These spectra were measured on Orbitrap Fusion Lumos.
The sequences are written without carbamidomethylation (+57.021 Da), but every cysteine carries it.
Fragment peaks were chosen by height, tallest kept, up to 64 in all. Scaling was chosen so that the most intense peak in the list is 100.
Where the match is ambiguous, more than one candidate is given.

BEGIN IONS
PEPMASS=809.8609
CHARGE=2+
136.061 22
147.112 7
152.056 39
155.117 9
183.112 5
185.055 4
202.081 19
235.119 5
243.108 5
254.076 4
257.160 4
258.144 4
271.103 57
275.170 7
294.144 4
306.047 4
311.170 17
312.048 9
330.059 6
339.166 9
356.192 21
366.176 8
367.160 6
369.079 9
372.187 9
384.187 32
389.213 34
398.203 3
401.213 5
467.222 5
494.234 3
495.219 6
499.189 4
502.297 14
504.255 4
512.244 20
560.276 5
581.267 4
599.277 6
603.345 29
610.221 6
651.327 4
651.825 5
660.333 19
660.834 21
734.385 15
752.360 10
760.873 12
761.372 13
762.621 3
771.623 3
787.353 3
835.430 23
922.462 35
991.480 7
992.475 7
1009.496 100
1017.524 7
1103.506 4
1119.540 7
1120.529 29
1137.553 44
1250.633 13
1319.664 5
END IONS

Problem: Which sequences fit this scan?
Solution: SNS[Phospho]LQSSTMTLNQK (confidence 99%)

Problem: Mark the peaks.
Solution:
- 147.112: y1
- 185.055: b2-17
- 202.081: b2
- 243.108: NQ internal
- 257.160: y2-18
- 258.144: y2-17
- 271.103: b3-98
- 275.170: y2
- 356.192: LNQ internal
- 369.079: b3
- 372.187: y3-17
- 384.187: b4-98
- 389.213: y3
- 502.297: y4
- 512.244: b5-98
- 560.276: y10-18(2+)
- 599.277: b6-98
- 603.345: y5
- 610.221: b5
- 660.333: y12-98(2+)
- 660.834: y12-98(2+)+i
- 734.385: y6
- 760.873: prec-98(2+)
- 761.372: prec-98(2+)+i
- 787.353: b8-98
- 835.430: y7
- 922.462: y8
- 991.480: y9-18
- 992.475: y9-17
- 1009.496: y9
- 1119.540: y10-18
- 1120.529: y10-17
- 1137.553: y10
- 1250.633: y11
- 1319.664: y12-98

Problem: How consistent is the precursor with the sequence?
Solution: Theoretical m/z = 809.8608, thus error = +0.2 ppm.

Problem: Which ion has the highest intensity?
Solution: The peak at m/z 1009.496 belongs to y9, i.e. the last 9 residues (SSTMTLNQK), charge 1+.